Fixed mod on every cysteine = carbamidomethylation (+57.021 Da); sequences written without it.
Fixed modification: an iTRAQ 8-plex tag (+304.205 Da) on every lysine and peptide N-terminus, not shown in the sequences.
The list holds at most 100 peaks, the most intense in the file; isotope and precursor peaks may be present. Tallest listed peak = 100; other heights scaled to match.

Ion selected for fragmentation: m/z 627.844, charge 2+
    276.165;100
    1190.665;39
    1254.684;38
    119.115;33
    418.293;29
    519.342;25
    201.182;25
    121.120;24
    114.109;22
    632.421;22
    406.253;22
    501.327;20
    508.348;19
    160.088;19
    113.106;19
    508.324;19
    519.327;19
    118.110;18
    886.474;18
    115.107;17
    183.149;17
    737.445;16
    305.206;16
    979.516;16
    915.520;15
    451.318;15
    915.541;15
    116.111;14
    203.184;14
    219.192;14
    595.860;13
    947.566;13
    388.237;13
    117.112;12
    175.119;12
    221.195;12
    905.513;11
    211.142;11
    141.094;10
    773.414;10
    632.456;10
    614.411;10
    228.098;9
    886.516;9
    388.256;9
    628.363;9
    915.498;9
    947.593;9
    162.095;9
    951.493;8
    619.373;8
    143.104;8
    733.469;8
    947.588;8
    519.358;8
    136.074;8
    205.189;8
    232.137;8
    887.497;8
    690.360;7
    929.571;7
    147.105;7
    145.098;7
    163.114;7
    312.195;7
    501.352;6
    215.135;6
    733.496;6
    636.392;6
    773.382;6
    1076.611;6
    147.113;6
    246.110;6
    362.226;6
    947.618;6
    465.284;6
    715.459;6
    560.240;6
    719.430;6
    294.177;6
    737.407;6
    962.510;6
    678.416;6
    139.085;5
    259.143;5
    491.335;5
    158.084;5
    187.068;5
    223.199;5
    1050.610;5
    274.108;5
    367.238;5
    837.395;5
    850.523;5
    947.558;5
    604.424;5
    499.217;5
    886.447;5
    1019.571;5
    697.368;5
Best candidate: LM[+15.9949]IWDTR - 85% / IM[+15.9949]IWDTR - 10%
Mass alone cannot separate the I and L versions.
Matched intensity: 33%
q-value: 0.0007
Observed mass: 1253.673 Da
Explained peaks (best match): 113.106 (reporter ion) | 114.109 (reporter ion) | 115.107 (reporter ion) | 116.111 (reporter ion) | 117.112 (reporter ion) | 118.110 (reporter ion) | 119.115 (reporter ion) | 121.120 (reporter ion) | 175.119 (y1) | 259.143 (y2-NH3) | 276.165 (y2) | 418.293 (b1) | 560.240 (y4-NH3) | 678.416 (b3) | 690.360 (y5) | 837.395 (y6) | 915.520 (b5-CH4SO) | 979.516 (b5) | 1254.684 (prec)

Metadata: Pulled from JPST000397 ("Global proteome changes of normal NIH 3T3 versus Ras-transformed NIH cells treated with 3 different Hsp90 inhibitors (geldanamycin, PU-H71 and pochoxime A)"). The biological source of the sample is Mus musculus. Experimental condition: material: cultured fibroblast cells; time: 24 h treatment; medium: DMEM with 10% fetal bovine serum; mixed in run: normal NIH-3T3 and Ras-transformed NIH-3T3 cells treated with vehicle (DMSO), geldanamycin, PU-H71 or pochoxime A. The sample was digested using trypsin. The measurements were made on TripleTOF 5600.